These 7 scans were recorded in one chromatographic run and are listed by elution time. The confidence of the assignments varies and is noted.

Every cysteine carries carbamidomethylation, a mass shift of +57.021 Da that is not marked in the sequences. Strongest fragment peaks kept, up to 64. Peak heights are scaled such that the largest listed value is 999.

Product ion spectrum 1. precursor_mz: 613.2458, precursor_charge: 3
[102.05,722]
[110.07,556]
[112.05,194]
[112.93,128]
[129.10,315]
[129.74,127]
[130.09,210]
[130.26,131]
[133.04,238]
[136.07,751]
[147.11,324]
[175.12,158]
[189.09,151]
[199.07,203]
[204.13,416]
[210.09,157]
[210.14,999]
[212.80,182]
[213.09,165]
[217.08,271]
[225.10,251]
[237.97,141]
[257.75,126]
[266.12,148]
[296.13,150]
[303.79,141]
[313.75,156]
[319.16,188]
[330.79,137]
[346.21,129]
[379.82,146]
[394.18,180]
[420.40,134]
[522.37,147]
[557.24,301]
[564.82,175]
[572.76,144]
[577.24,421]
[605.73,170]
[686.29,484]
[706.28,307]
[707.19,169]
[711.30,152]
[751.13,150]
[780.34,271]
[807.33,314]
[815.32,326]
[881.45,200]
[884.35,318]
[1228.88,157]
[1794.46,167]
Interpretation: HQQYEESETEEEDGK - 99%
Theoretical neutral mass: 1836.7286 Da
Share of listed intensity explained: 54%
Bonds covered: 11 of 14
Residues whose order the peaks leave open: H1-Q2, S7-E8
Fragment assignments: 102.05: imm. E | 110.07: imm. H | 129.10: y1-H2O | 130.09: y1-NH3 | 136.07: imm. Y | 147.11: y1 | 189.09: internal ES-CO | 199.07: internal ES-H2O | 204.13: y2 | 217.08: internal ES | 266.12: b2 | 319.16: y3 | 394.18: b3 | 557.24: b4 | 577.24: y5 | 686.29: b5 | 706.28: y6 | 807.33: y7 | 815.32: b6 | 884.35: b7-H2O

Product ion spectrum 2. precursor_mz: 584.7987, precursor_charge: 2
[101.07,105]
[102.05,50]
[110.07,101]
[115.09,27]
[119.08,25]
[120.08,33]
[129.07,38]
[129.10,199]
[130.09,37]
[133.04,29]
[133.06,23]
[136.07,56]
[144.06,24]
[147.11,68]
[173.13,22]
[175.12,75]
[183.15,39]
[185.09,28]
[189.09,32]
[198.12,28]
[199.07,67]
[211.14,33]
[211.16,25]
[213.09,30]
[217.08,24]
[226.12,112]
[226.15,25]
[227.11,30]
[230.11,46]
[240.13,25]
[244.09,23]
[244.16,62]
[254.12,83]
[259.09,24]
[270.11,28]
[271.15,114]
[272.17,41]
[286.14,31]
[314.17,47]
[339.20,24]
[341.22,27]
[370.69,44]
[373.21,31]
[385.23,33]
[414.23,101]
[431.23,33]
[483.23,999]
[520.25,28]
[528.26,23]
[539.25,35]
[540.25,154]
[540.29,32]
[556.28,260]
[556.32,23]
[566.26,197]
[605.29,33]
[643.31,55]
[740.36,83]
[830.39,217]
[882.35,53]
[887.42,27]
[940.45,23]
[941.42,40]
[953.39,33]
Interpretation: LPQPQTNNEK - 75%; or none of these - 25%
Fragment assignments: 101.07: imm. Q | 102.05: imm. E | 129.10: y1-H2O | 130.09: y1-NH3 | 147.11: y1 | 183.15: a2 | 211.14: b2 | 339.20: b3 | 528.26: y9(2+) | 605.29: y5 | 830.39: y7 | 941.42: y8-NH3

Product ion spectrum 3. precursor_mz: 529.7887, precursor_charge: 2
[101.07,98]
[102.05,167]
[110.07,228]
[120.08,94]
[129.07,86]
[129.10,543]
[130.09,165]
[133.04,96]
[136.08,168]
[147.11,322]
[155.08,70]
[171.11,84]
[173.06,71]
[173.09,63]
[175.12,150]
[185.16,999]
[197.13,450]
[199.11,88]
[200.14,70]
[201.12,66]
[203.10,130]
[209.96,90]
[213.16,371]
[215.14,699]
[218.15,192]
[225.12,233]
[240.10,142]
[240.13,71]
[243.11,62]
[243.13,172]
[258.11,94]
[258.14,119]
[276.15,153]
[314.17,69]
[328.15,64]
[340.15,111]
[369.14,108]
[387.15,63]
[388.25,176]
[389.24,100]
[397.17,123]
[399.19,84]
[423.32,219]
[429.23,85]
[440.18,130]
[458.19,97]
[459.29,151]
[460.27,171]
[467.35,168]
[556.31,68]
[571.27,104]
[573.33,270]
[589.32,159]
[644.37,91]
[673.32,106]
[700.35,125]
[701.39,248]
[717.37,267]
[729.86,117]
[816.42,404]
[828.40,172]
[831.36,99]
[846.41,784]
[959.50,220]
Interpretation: VLEQEAIEK - 99%
Theoretical neutral mass: 1057.5655 Da
Share of listed intensity explained: 45%
Bonds covered: 8 of 8
Residues whose order the peaks leave open: none
Fragment assignments: 101.07: imm. Q | 102.05: imm. E | 129.10: y1-H2O | 130.09: y1-NH3 | 147.11: y1 | 185.16: a2 | 213.16: b2 | 258.14: y2-H2O | 276.15: y2 | 314.17: internal EAI | 369.14: internal EQE-H2O | 387.15: internal EQE | 389.24: y3 | 458.19: internal EQEA | 460.27: y4 | 589.32: y5 | 700.35: y6-NH3 | 717.37: y6 | 828.40: y7-H2O | 846.41: y7 | 959.50: y8

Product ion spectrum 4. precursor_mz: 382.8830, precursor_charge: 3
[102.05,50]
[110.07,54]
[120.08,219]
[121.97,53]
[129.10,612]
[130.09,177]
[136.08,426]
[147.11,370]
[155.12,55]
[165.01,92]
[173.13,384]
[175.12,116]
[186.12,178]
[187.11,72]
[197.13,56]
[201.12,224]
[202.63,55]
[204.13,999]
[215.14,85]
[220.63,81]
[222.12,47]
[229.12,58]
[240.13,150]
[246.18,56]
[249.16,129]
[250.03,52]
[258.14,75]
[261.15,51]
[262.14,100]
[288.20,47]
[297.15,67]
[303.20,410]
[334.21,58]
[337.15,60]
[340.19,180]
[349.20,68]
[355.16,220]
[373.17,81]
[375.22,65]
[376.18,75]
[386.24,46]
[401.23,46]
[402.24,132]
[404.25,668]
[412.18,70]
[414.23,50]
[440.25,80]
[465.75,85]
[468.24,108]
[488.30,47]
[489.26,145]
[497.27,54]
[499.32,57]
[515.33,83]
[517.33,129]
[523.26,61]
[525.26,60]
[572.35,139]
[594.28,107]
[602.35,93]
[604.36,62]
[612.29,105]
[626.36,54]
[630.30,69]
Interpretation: DKELGSLTVGK - 99%
Theoretical neutral mass: 1145.6292 Da
Share of listed intensity explained: 61%
Bonds covered: 7 of 10
Residues whose order the peaks leave open: D1-E3, L4-G5
Fragment assignments: 102.05: imm. E | 129.10: y1-H2O | 130.09: y1-NH3 | 147.11: y1 | 173.13: internal SL-CO | 186.12: y2-H2O | 187.11: y2-NH3 | 197.13: internal LT-H2O | 201.12: internal SL | 202.63: y4(2+) | 204.13: y2 | 215.14: internal LT | 240.13: internal KE-H2O | 258.14: internal KE | 303.20: y3 | 355.16: b3-H2O | 373.17: b3 | 386.24: y4-H2O | 404.25: y4 | 468.24: b4-H2O | 499.32: y5-H2O | 517.33: y5 | 525.26: b5-H2O | 604.36: y6 | 612.29: b6-H2O | 630.30: b6

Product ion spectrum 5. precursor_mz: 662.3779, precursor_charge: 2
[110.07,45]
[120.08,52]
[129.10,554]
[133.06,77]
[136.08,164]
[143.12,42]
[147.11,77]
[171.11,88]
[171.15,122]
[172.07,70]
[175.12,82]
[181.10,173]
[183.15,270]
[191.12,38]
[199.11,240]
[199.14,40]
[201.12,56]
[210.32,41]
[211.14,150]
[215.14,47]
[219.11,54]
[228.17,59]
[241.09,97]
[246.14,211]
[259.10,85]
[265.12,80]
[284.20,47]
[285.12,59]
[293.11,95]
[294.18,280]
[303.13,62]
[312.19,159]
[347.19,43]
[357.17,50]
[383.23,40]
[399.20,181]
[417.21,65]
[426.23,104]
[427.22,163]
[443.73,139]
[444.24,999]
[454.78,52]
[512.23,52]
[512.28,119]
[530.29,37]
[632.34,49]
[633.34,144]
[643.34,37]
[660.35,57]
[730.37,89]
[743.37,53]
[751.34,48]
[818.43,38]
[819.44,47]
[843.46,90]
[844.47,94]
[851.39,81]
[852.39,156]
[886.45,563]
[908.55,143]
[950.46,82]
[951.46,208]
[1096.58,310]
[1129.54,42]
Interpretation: KVPIPEGLDLDK - 65%; or none of these - 35%
Fragment assignments: 129.10: y1-H2O | 147.11: y1 | 211.14: b2-NH3 | 228.17: b2 | 443.73: y8(2+) | 660.35: y6 | 886.45: y8 | 1096.58: y10

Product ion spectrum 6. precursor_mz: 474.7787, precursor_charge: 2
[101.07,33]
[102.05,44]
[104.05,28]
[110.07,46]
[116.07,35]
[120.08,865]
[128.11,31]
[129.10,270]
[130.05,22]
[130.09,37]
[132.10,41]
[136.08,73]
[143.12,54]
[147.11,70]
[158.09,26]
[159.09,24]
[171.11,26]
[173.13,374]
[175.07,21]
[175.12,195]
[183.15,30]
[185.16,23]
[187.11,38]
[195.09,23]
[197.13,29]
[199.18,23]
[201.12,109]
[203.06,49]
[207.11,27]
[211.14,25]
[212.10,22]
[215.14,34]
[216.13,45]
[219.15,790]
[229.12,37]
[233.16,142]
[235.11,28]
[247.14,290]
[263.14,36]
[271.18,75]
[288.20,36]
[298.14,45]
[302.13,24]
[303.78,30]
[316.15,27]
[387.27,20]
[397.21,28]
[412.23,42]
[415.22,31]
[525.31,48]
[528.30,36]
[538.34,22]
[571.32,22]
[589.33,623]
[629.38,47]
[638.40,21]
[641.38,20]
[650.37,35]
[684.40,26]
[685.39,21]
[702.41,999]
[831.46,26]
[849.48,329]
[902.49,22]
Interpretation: VFIDSVIR - 95%
Theoretical neutral mass: 947.5440 Da
Share of listed intensity explained: 70%
Bonds covered: 6 of 7
Residues whose order the peaks leave open: D4-S5
Fragment assignments: 120.08: imm. F | 158.09: y1-NH3 | 175.07: internal DS-CO | 175.12: y1 | 187.11: internal SV | 201.12: internal ID-CO | 203.06: internal DS | 219.15: a2 | 229.12: internal ID | 247.14: b2 | 271.18: y2-NH3 | 288.20: y2 | 298.14: internal IDS-H2O | 302.13: internal DSV | 316.15: internal IDS | 387.27: y3 | 415.22: internal IDSV | 571.32: y5-H2O | 589.33: y5 | 684.40: y6-H2O | 685.39: y6-NH3 | 702.41: y6 | 831.46: y7-H2O | 849.48: y7

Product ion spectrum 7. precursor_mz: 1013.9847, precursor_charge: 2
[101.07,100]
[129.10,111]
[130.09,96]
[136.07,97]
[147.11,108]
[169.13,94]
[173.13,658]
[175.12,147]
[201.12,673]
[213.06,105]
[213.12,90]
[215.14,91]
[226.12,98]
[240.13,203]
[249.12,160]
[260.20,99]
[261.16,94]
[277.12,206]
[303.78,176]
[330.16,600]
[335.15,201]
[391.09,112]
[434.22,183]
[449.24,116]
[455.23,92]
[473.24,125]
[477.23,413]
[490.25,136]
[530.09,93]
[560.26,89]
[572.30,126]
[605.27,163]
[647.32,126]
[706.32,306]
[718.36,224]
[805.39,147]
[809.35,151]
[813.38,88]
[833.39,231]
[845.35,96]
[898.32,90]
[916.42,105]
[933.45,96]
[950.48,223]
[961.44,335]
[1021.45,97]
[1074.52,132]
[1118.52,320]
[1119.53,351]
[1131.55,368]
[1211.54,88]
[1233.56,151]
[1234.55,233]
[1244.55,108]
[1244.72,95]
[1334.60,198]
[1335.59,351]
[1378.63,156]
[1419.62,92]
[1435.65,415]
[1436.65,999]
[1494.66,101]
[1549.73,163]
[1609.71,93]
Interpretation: no peptide assigned

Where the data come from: Sample: Actinia fragacea. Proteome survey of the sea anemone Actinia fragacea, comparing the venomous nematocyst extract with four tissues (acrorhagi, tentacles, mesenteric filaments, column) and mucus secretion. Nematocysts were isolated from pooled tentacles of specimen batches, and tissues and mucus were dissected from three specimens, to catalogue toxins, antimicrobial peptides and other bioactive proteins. Recorded for this sample: extract: SDT buffer protein extract, trypsin digest. Protein digestion was performed with trypsin. Which instrument and fragmentation? Q Exactive HF and HCD.